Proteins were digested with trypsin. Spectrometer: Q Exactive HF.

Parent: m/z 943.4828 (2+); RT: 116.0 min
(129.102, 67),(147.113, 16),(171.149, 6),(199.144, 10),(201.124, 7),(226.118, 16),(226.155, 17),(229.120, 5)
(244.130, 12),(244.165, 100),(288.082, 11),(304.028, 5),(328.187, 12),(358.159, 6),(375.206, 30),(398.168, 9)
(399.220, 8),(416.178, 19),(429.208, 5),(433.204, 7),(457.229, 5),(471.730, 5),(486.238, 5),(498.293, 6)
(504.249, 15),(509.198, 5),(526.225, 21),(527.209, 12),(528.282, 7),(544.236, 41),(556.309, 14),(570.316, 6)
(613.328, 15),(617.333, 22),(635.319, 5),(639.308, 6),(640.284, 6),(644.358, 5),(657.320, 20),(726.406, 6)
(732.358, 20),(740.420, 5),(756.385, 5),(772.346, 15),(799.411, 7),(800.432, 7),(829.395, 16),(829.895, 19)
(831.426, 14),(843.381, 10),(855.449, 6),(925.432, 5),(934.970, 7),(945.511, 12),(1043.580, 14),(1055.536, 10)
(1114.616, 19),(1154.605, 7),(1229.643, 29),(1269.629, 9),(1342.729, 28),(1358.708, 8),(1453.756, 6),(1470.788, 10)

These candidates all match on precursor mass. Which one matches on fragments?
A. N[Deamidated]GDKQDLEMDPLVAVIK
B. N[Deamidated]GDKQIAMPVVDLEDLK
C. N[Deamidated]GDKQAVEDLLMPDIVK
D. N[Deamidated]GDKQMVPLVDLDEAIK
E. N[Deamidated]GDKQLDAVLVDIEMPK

N[Deamidated]GDKQLDAVLVDIEMPK, option E. How many b and y ions does each candidate match? 8 for A, 13 for B, 8 for C, 6 for D and 24 for E.

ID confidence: fairly confident
Assigned peaks: y1-18 at 129.102; y1 at 147.113; int LD-28 at 201.124; y2-18 at 226.155; int LD at 229.120; int DK at 244.130; y2 at 244.165; b3 at 288.082; int LVD at 328.187; int DIE at 358.159; y3 at 375.206; b4-18 at 398.168; int LDAV at 399.220; b4 at 416.178; int GDKQ at 429.208; int VDIE at 457.229; b9^2+ at 471.730; y4-18 at 486.238; y4 at 504.249; b5-18 at 526.225; b5-17 at 527.209; b5 at 544.236; y5 at 617.333; b12^2+ at 635.319; b6-18 at 639.308; b6 at 657.320; y6 at 732.358; b14^2+ at 756.385; b7 at 772.346; y7 at 831.426; b8 at 843.381; b9-17 at 925.432; precursor-17^2+ at 934.970; y9 at 1043.580; b10 at 1055.536; y10 at 1114.616; b11 at 1154.605; y11 at 1229.643; b12 at 1269.629; y12 at 1342.729; y13-17 at 1453.756; y13 at 1470.788